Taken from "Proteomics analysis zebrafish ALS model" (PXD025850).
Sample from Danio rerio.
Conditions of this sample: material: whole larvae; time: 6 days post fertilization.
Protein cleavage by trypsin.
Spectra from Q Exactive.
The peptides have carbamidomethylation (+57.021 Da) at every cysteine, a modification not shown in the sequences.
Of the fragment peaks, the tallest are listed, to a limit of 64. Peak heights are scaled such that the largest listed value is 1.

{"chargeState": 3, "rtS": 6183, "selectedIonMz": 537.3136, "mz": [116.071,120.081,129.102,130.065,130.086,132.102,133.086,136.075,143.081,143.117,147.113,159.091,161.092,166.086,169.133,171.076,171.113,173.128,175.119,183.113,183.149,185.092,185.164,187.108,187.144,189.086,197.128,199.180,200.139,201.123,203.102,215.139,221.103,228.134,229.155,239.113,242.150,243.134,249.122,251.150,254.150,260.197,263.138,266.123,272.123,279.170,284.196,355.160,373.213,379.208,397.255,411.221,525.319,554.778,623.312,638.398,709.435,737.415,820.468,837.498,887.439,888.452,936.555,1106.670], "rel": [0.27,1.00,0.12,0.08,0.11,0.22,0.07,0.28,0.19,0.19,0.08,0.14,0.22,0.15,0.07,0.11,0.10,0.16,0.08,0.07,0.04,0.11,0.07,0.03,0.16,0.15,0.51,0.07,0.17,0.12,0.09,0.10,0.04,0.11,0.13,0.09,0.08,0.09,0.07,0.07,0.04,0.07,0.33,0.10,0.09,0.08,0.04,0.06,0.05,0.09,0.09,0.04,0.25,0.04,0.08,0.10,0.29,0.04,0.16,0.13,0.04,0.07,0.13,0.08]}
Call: STTTIGLVQALGAHLK
Match probability: 99%
Lower-ranked matches: n/a
Formula: C71H124N20O22 | Calculated monoisotopic mass: 1608.9199 Da | Cleavages seen: 10 of 15 | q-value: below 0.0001 | From protein: C-1-tetrahydrofolate synthase, cytoplasmic (mthfd1b, Q7ZVV5) | Species: Danio rerio | Observed mass: 1608.919 Da | Order taken from the database: S1-T2, T3-I5, G6-L7, G12-A13
What each peak is: y1 at 147.113, y2 at 260.197, y3 at 397.255, y5 at 525.319, y6 at 638.398, y7 at 709.435, y8 at 837.498, y9 at 936.555, y11 at 1106.670, b2 at 189.086, y1-18 at 129.102, y1-17 at 130.086, y8-17 at 820.468, b2-18 at 171.076, b3-18 at 272.123, a2 at 161.092, internal ALG at 242.150, internal GAH at 266.123, internal IGL at 284.196, internal LGAH at 379.208